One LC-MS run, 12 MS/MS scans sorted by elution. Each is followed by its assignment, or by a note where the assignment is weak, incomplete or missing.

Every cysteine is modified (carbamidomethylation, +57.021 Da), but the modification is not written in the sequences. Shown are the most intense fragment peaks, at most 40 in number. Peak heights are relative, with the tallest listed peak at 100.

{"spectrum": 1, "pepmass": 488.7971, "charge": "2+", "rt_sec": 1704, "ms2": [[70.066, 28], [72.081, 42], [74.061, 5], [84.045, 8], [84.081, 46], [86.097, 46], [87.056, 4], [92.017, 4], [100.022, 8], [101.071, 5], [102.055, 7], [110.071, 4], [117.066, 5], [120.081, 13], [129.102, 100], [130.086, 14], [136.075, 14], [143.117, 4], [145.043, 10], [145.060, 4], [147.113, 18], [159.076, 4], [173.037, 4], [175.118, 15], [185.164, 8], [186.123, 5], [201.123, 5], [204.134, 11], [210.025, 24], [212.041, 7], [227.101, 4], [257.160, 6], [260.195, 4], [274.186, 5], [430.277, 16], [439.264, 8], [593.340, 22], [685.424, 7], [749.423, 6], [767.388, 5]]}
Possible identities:
* VKLM(+15.99)TALGK - 75%
Identified fragments: y(1)-H2O at 129.102; immonium K-NH3 at 84.081; immonium L/I at 86.097; immonium V at 72.081; y(1) at 147.113; y(1)-NH3 at 130.086; y(2) at 204.134; y(8)^2 at 439.264; y(7)-CH4SO at 685.424; y(7) at 749.423; immonium T at 74.061; y(2)-H2O at 186.123

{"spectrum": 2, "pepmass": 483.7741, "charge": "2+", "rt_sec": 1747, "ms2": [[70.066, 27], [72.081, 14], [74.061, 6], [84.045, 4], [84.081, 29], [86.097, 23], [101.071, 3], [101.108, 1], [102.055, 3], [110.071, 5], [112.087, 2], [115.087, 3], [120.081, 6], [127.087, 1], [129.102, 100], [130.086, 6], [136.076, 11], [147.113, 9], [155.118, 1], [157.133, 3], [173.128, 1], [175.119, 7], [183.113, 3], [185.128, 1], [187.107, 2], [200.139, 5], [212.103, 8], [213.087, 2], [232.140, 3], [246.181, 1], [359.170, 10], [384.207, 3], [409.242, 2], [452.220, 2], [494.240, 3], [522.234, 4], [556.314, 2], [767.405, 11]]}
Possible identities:
* AKPNFYVK - 85%
Calculated monoisotopic mass: 965.5335 Da; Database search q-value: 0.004; Source protein: Multifunctional fusion protein (rbcS, G9FID9)
Identified fragments: y(1)-H2O at 129.102; immonium K-NH3 at 84.081; immonium P at 70.066; immonium V at 72.081; immonium Y at 136.076; y(6) at 767.405; PNF internal at 359.170; y(1) at 147.113; y(1)-NH3 at 130.086; immonium F at 120.081; b(2) at 200.139; PNFY internal at 522.234; y(6)^2 at 384.207; b(2)-NH3 at 183.113; y(4) at 556.314; y(3) at 409.242; immonium K at 101.108; y(2) at 246.181

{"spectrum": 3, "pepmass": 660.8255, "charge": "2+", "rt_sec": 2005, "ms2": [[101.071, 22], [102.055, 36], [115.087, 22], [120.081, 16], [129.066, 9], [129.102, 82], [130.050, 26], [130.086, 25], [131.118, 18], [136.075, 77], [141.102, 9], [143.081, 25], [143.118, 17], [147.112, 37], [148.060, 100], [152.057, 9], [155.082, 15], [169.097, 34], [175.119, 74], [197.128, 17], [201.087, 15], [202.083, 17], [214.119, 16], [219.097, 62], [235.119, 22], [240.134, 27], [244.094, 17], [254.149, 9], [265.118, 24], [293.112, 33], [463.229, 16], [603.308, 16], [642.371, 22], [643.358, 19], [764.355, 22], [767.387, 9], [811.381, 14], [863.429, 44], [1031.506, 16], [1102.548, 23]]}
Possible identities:
* ASLEPHEVPAAAE - 90%
Calculated monoisotopic mass: 1319.6357 Da; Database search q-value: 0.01; Source protein: Threonyl-tRNA synthetase (PANT1444_LOCUS7768, A0A7S0HID3)
Identified fragments: y(1) at 148.060; y(2) at 219.097; b(8) at 863.429; immonium E at 102.055; PAA internal at 240.134; y(1)-H2O at 130.050; b(11) at 1102.548; b(7) at 764.355; PHEV internal at 463.229; AAA internal at 214.119; b(10) at 1031.506; y(2)-H2O at 201.087; b(3)-H2O at 254.149

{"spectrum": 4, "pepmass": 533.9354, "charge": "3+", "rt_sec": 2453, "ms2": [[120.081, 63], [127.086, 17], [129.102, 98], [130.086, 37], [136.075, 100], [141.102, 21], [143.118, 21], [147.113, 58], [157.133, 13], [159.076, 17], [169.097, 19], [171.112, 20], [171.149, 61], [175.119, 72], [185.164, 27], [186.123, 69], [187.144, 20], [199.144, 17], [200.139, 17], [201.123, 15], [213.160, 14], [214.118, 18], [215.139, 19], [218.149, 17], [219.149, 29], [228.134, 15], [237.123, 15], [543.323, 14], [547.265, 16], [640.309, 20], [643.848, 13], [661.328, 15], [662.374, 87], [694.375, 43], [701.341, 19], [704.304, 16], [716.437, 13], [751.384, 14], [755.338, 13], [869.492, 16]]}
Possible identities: no peptide assigned

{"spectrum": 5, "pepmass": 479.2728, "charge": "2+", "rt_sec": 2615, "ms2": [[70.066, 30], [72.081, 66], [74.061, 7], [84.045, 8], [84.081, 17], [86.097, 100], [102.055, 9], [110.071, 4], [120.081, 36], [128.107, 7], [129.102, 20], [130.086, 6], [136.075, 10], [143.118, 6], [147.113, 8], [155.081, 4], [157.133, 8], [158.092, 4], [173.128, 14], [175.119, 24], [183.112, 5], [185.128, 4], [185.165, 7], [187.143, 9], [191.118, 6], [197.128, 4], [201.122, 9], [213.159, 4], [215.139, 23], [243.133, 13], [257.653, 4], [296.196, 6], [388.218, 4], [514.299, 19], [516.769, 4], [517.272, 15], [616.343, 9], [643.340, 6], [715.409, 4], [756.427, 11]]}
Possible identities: none found

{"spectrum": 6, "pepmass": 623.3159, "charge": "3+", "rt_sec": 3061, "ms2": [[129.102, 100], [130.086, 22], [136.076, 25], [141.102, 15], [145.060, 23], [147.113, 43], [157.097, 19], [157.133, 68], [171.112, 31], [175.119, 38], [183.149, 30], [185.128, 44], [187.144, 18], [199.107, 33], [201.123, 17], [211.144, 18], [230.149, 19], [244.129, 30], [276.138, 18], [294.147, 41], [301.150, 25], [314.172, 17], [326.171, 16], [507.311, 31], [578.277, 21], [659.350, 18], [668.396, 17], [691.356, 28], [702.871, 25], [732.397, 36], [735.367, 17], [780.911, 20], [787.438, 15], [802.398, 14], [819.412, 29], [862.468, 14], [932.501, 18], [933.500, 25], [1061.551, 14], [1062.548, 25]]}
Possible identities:
* SGVGVSSMGVM(+15.99)KPDLIM(+15.99)K - 45%
* SGVGVSSM(+15.99)GVMKPDLIM(+15.99)K - 45%
These differ only in where the modification sits.
Source protein: V-type proton ATPase proteolipid subunit (PANT1444_LOCUS14458, A0A7S0EZ97)
Identified fragments, assuming the first: y(1)-H2O at 129.102; y(1) at 147.113; y(2) at 294.147; y(6) at 732.397; b(3) at 244.129; b(4) at 301.150; b(2) at 145.060; y(1)-NH3 at 130.086; y(2)-CH4SO at 230.149; y(2)-H2O at 276.138; y(6)-CH4SO at 668.396; PDL internal at 326.171

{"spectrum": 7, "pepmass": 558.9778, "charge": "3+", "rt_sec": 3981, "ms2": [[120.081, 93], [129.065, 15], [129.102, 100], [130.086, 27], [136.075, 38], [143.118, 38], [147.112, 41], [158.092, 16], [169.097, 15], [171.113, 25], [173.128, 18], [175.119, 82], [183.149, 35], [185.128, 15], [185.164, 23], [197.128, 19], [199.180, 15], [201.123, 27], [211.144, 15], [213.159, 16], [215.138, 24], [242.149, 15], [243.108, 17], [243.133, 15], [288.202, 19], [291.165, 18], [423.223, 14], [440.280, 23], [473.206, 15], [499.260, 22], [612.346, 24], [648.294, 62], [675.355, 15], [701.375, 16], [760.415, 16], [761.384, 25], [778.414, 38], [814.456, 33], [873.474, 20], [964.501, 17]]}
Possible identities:
* KANGQIVSVNQIFEK - 90%
Calculated monoisotopic mass: 1673.9101 Da; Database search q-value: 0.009; Source protein: Large ribosomal subunit protein eL20 domain-containing protein (PANT1444_LOCUS13721, A0A7S0HMV8)
Identified fragments: y(1)-H2O at 129.102; immonium F at 120.081; y(1) at 147.112; y(6) at 778.414; y(1)-NH3 at 130.086; y(6)-NH3 at 761.384; b(6) at 612.346; b(5) at 499.260; y(8) at 964.501; ANG internal at 243.108; y(3) at 423.223

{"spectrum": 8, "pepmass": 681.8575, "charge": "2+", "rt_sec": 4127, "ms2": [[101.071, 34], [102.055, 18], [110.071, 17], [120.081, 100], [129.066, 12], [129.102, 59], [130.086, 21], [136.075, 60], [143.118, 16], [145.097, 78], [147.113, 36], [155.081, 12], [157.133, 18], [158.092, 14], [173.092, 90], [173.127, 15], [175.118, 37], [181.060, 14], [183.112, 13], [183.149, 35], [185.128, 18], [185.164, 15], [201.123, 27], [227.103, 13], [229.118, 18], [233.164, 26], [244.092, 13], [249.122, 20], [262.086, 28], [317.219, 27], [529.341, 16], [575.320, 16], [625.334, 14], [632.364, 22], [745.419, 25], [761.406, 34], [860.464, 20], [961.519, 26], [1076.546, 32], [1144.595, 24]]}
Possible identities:
* EFNNLTDIQLR - 40%
Identified fragments: immonium F at 120.081; y(1) at 175.118; immonium Q at 101.071; y(6) at 745.419; a(2) at 249.122; a(1) at 102.055; y(4) at 529.341; y(1)-NH3 at 158.092

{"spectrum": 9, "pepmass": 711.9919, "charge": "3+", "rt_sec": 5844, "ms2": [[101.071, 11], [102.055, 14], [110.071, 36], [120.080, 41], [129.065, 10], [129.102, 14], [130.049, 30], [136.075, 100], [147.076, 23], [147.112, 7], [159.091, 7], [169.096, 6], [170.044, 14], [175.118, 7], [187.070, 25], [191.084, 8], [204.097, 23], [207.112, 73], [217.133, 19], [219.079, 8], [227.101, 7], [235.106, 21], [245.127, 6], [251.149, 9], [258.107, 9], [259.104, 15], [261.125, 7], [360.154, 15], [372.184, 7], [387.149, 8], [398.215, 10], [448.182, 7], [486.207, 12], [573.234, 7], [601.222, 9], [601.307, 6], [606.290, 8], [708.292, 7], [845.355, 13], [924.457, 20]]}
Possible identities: none found

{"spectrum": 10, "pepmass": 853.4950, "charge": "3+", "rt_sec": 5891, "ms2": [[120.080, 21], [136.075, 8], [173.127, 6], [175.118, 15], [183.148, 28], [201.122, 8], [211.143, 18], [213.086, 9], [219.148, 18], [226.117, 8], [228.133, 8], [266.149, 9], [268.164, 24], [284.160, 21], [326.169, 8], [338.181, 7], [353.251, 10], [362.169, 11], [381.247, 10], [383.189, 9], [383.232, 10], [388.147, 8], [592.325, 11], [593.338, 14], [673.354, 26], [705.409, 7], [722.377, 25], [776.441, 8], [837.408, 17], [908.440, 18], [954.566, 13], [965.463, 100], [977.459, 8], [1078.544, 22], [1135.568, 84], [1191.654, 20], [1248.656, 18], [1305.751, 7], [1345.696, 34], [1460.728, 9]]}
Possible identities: unidentified

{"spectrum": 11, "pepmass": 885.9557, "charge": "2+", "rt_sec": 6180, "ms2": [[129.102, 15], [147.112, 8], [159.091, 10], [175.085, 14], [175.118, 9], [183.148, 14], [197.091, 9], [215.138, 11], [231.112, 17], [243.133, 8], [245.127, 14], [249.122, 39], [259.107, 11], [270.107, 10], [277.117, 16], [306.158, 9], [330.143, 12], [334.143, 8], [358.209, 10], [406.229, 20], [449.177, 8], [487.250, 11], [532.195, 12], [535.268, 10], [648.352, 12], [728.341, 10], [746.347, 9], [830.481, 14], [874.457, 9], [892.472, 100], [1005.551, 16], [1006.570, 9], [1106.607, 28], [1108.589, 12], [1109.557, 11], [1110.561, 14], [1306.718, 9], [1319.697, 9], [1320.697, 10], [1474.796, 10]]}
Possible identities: none found

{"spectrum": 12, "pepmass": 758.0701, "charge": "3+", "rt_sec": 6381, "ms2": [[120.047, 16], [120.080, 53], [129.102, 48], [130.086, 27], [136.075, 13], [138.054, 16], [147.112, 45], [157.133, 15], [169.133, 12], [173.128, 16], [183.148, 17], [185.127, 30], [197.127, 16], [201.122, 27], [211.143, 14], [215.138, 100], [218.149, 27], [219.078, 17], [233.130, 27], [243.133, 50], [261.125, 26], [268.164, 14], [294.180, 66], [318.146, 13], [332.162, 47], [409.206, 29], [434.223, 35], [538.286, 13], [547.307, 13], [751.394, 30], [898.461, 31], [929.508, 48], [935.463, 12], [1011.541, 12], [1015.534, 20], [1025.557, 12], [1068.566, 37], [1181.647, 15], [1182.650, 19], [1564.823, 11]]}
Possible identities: no peptide assigned
Part of the spectrum fits: LAM(+15.99)IGIFGFLAESK (2+), giving y(1) at 147.112; b(2) at 185.127; b(3) at 332.162; y(4) at 434.223; y(5) at 547.307; y(7) at 751.394; y(8) at 898.461; y(10) at 1068.566

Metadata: The sample originates from Phaeocystis antarctica. The study examines how the Antarctic haptophyte Phaeocystis antarctica responds to a matrix of iron and vitamin B12 conditions, testing whether it requires B12. Cultures were analysed by label-free shotgun proteomics with proteogenomics, which detected a B12-independent methionine synthase fusion protein (MetE-fusion). Digestion enzyme: trypsin. These spectra were measured on Q Exactive.